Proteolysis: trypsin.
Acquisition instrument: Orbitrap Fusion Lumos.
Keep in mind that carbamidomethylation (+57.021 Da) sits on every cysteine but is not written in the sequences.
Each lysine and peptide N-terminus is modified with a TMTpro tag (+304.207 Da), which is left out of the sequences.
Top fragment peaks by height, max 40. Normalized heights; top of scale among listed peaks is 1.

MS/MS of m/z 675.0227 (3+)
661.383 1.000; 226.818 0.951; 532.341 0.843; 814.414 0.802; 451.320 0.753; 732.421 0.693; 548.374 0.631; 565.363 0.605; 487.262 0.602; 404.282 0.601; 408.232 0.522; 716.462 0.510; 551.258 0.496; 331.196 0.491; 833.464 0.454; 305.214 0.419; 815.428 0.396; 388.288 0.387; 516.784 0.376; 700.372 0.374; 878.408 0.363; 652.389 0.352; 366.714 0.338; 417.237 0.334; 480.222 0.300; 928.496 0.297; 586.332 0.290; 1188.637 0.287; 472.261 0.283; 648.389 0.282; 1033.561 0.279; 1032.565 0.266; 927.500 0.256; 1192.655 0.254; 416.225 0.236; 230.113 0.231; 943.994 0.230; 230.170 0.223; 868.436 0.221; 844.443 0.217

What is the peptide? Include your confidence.
VQEATQAINNVAGTM[Oxidation]R, probability 0.99

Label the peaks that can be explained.
480.222 (y4), 551.258 (y5), 878.408 (y8), 404.282 (b1), 532.341 (b2), 661.383 (b3), 732.421 (b4), 833.464 (b5), 1032.565 (b7), 416.225 (y4-CH4SO), 487.262 (y5-CH4SO), 586.332 (y6-CH4SO), 700.372 (y7-CH4SO), 814.414 (y8-CH4SO), 927.500 (y9-CH4SO), 230.113 (internal-AGT), 305.214 (intact tag), 928.496 (y9-CH4SO iso1), 1033.561 (b7 iso1)

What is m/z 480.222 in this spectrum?
m/z 480.222 corresponds to y4, i.e. the last 4 residues (GTMR), charge 1+.

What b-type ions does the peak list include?
b1, b2, b3, b4, b5 and b7.

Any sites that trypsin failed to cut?
Count: 0.

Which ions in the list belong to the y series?
y4, y5 and y8.